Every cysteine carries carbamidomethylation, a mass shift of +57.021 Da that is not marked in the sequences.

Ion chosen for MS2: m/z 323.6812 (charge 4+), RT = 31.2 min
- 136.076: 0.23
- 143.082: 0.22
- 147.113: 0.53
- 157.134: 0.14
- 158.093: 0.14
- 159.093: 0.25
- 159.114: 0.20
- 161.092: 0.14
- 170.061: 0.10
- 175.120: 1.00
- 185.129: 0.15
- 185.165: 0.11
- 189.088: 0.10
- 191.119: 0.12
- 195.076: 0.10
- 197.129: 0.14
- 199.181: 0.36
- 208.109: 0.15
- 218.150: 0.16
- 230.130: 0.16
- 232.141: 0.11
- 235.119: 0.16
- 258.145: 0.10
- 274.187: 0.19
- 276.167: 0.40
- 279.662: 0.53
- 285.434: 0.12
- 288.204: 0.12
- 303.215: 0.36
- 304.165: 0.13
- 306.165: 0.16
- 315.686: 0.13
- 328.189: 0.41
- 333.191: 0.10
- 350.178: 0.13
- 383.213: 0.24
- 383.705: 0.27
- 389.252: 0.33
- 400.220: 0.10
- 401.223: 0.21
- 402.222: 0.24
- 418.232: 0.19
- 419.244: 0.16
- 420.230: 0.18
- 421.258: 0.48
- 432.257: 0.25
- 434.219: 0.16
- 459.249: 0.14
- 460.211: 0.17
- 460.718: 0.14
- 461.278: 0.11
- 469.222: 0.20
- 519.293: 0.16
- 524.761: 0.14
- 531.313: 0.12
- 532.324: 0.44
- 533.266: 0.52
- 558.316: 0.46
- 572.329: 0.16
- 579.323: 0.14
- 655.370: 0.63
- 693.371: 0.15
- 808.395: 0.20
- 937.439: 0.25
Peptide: IIKEDNFEKR, 0.99
Chemical formula: C57H94N16O18; Calculated monoisotopic mass: 1290.6932 Da; Intensity explained: 25%; Bond coverage: 8 of 9; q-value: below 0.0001; Protein match: Succinyl-CoA:3-ketoacid-coenzyme A transferase (A0A8R2C940); Protein positions: 263-272; Species: Bombyx mori; Neutral mass: 1290.696 Da; Order not fixed by the main ion series: none
Matched peaks: y1 175.12; y2 303.22; y3 432.26; y4 579.32; y5 693.37; y6 808.40; y7 937.44; y7^2 469.22; y8^2 533.27; y1-17 158.09; y8-17^2 524.76; a2 199.18

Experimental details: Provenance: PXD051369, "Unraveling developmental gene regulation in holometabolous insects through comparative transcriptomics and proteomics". The origin of the sample is Bombyx mori. The sample was digested using trypsin. Acquisition: HCD on Orbitrap Exploris 480.